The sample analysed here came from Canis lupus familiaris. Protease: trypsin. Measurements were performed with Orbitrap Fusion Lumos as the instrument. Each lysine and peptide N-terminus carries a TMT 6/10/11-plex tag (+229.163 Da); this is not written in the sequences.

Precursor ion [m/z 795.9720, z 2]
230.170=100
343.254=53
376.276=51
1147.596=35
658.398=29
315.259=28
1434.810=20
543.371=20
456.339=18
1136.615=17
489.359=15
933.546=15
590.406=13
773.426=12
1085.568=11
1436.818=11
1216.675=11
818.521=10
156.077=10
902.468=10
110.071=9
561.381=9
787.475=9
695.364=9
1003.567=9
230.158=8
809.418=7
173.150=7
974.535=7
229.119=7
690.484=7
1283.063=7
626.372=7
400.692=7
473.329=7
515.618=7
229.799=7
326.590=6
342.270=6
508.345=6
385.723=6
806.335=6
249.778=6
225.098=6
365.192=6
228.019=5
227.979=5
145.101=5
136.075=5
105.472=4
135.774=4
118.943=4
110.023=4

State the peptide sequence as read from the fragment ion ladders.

The precursor ion (m/z 795.9720, charge 2+) has a neutral mass of 1589.929 Da.

The y series goes from the C-terminus, and its starting value is water plus a proton (19.018):
y1 376.276: +357.258 = K(+229.16)
y2 489.359: +113.083 = L/I
y3 590.406: +101.047 = T
y5 818.521: +228.115 = a gap consistent with D + L/I, or E + V
y6 933.546: +115.025 = D
From the last y ion to the whole peptide (MH+): 657.39 = a gap of unknown composition

The b ladder begins at 1.007 (a proton) and is read from the N-terminus:
b1 343.254: +342.247 = L/I with the terminal +229.16
b2 456.339: +113.085 = L/I
b3 543.371: +87.032 = S
b4 658.398: +115.027 = tentatively D
b5 773.426: +115.028 = D
b6 902.468: +129.042 = E

Across the two ladders, b 902.468 to the complement of y 590.406: 99.07 = V

What the steps support is LLS[115.027]DEVTLK; they leave the rest open. Mass does not tell L from I, so L stands for either.

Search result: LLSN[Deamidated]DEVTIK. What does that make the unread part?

The gap of 115.027 is N[Deamidated], calculated 115.027.
Whole peptide: calculated 1589.928 Da, measured 1589.929.

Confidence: confident
Peaks accounted for: {"230.170": "cleaved tag", "343.254": "b1", "376.276": "y1", "658.398": "b4", "315.259": "a1", "543.371": "b3", "456.339": "b2", "489.359": "y2", "933.546": "y6", "590.406": "y3", "773.426": "b5", "818.521": "y5", "902.468": "b6", "229.119": "int. EV"}